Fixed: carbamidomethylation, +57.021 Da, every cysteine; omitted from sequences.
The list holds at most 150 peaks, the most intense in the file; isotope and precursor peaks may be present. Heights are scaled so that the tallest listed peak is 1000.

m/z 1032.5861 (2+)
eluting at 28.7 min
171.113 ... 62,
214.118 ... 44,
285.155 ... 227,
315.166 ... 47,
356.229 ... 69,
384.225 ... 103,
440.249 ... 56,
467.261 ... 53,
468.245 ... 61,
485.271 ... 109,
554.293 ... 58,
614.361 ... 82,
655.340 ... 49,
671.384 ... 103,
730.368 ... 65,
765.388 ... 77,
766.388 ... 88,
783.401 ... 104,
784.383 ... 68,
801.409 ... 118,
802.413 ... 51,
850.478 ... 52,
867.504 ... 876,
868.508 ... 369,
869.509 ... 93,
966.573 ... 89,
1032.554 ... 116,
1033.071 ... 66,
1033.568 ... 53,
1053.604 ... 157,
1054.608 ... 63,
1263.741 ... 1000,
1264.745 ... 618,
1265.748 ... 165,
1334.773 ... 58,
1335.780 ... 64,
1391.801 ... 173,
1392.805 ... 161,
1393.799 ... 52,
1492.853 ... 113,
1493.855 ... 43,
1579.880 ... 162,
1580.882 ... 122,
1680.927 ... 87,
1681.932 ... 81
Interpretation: LNVTSTNAPISVPVGPATLGR
Conf.: 0.90
Precursor mass error: +9.8 ppm
Intensity explained: 67%
Cleavages seen: 7 of 20
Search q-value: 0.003
Observed mass: 2063.158 Da
Residues whose order the peaks leave open: L1-N7, P9-I10, P13-V14, P16-R21
What each peak is: y6+ 614.361, y7+ 671.384, y9+ 867.504, y10+ 966.573, y11+ 1053.604, y13+ 1263.741, y14+ 1334.773, b7+ 730.368, b8+ 801.409, y9-NH3+ 850.478, b8-H2O+ 783.401, b8-NH3+ 784.383, internal LG 171.113, internal NV 214.118, internal NVT 315.166, internal PATLG 440.249, b8+ iso1 802.413, y9+ iso1 868.508, y9+ iso2 869.509, y11+ iso1 1054.608, y13+ iso1 1264.745, y13+ iso2 1265.748, y14+ iso1 1335.780

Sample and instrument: For digestion, trypsin was used. Data were collected on Orbitrap Astral.